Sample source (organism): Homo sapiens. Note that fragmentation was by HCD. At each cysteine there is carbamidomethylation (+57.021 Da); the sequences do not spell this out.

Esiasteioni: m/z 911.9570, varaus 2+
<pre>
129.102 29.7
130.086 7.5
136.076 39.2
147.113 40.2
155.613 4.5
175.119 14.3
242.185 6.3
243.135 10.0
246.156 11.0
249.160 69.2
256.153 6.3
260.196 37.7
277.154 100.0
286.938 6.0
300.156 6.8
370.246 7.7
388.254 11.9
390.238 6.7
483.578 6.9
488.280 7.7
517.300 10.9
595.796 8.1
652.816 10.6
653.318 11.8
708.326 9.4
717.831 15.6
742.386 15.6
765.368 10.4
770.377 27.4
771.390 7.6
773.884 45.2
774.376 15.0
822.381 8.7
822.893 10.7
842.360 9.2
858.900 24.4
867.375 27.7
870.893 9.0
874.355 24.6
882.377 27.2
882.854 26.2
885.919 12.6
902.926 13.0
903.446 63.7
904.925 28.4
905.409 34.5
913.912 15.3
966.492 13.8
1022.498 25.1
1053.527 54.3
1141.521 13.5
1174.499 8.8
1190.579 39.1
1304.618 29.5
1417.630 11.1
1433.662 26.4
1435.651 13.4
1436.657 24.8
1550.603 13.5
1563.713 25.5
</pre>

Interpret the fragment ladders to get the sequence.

Neutral mass 1821.899 Da (precursor m/z 911.9570, 2+).

y fragments, read from the C-terminus, starting with one water and one proton (19.018):
y1 147.113: +128.095 = K
y2 260.196: +113.083 = L/I
y3 388.254: +128.058 = Q
y4 517.300: +129.046 = E
y 966.492: +449.192 = an unresolved gap
y 1053.527: +87.035 = S
y 1190.579: +137.052 = H
y 1304.618: +114.039 = N
y 1433.662: +129.044 = E
From the last y ion up to MH+: 389.24 = an unresolved gap

The b series goes from the N-terminus, and its starting value is a proton (1.007):
b2 277.154: +276.147 = a gap that may be L/I + Y (this step gives no order)
b3 390.238: +113.084 = L/I
b 770.377: +380.139 = an unresolved gap
b 1435.651: +665.274 = an unresolved gap
b 1563.713: +128.062 = Q
Difference between MH+ less water and the last b ion: 241.18 = a gap that may be K + L/I (this step gives no order)

The steps fix (276.147 Da)LENHS(449.192 Da)EQLK, where a mass stands for residues that they leave open. Each L may be isoleucine.

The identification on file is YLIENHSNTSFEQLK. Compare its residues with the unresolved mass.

YL weighs 276.147, for the gap of 276.147.
NTSF weighs 449.191, for the gap of 449.192.
Peptide mass: 1821.890 Da (calculated).

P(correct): 99%
Ion assignments: 129.102 y(1)-H2O | 130.086 y(1)-NH3 | 136.076 imm Y | 147.113 y(1) | 242.185 y(2)-H2O | 243.135 internal IE | 249.160 a(2) | 260.196 y(2) | 277.154 b(2) | 370.246 y(3)-H2O | 388.254 y(3) | 390.238 b(3) | 517.300 y(4) | 595.796 y(10) 2+ | 652.816 y(11) 2+ | 653.318 y(11) 2+ M+1 | 708.326 y(12)-H2O 2+ | 742.386 a(6) | 765.368 y(13)-NH3 2+ | 770.377 b(6) | 773.884 y(13) 2+ | 903.446 precursor-NH3 2+ | 966.492 y(8) | 1053.527 y(9) | 1141.521 b(10)-H2O | 1190.579 y(10) | 1304.618 y(11) | 1417.630 b(12)-H2O | 1433.662 y(12) | 1435.651 b(12) | 1563.713 b(13)